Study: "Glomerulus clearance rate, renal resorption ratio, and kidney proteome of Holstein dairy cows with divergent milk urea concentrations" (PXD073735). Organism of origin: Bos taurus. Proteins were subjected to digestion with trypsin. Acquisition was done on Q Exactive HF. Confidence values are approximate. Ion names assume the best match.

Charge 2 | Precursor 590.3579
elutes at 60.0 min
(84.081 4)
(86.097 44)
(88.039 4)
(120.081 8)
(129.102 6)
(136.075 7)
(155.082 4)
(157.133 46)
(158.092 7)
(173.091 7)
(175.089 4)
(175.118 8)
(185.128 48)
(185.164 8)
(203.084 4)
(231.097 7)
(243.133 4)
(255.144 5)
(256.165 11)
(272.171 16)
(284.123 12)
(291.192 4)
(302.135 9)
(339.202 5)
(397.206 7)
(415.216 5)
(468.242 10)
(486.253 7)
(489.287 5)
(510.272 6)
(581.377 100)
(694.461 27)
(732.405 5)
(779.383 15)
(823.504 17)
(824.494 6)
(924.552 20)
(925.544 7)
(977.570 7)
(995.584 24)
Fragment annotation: 581.377 is y5; 185.128 is b2; 157.133 is a2; 86.097 is L/I immonium; 694.461 is y6; 995.584 is y9; 924.552 is y8; 823.504 is y7; 272.171 is y2; 284.123 is int(ATQ[Deamidated]-18); 256.165 is b3; 468.242 is b5-18; 302.135 is int(ATQ[Deamidated]); 175.118 is y1; 486.253 is b5; 977.570 is y9-18; 158.092 is y1-17; 173.091 is int(AT); 231.097 is int(TQ[Deamidated]); 255.144 is y2-17; 339.202 is b4-18; 489.287 is y9-18^2; 415.216 is int(LATQ[Deamidated]); 155.082 is int(AT-18); 243.133 is int(Q[Deamidated]L); 291.192 is y5^2
Best match: ALATQ[Deamidated]LPVLPR (99%)
Molecular formula: C54H94N14O15
Mass error: -0.9 ppm
Intensity explained: 83%
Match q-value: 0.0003
Neutral mass: 1178.701 Da